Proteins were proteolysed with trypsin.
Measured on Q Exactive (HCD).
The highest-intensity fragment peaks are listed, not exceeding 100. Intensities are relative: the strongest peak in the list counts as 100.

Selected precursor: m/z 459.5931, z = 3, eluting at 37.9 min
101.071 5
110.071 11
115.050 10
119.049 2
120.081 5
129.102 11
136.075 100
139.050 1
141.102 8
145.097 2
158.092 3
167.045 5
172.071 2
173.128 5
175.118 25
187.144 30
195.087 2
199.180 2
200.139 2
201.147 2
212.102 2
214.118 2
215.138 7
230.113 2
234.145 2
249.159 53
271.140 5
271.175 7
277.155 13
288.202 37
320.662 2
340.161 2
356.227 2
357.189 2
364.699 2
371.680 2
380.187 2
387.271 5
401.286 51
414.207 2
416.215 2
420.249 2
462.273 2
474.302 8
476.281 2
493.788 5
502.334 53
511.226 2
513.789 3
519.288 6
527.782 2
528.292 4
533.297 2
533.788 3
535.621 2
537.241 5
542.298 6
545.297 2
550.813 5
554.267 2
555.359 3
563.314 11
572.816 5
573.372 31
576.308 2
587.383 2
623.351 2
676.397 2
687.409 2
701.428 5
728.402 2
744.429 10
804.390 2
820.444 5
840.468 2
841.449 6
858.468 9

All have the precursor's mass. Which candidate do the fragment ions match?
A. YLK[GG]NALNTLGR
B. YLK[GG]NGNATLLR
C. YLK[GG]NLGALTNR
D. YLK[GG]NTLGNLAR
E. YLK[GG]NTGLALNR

B, sequence YLK[GG]NGNATLLR. In terms of matched b and y ions, the counts are 6 for A, 14 for B, 6 for C, 6 for D and 6 for E.

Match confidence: 99%
Marked peaks: 175.12 -> y1; 288.20 -> y2; 401.29 -> y3; 201.15 -> y3 2+; 502.33 -> y4; 573.37 -> y5; 687.41 -> y6; 744.43 -> y7; 858.47 -> y8; 550.81 -> y9 2+; 277.16 -> b2; 519.29 -> b3; 804.39 -> b6; 545.30 -> b9 2+; 158.09 -> y1-NH3; 271.18 -> y2-NH3; 555.36 -> y5-H2O; 840.47 -> y8-H2O; 841.45 -> y8-NH3; 542.30 -> y9-NH3 2+; 249.16 -> a2; 172.07 -> int. NG; 187.14 -> int. TL-CO; 215.14 -> int. TL; 356.23 -> int. LK[GG]; 357.19 -> int. K[GG]N; 414.21 -> int. K[GG]NG; 136.08 -> Imm-Y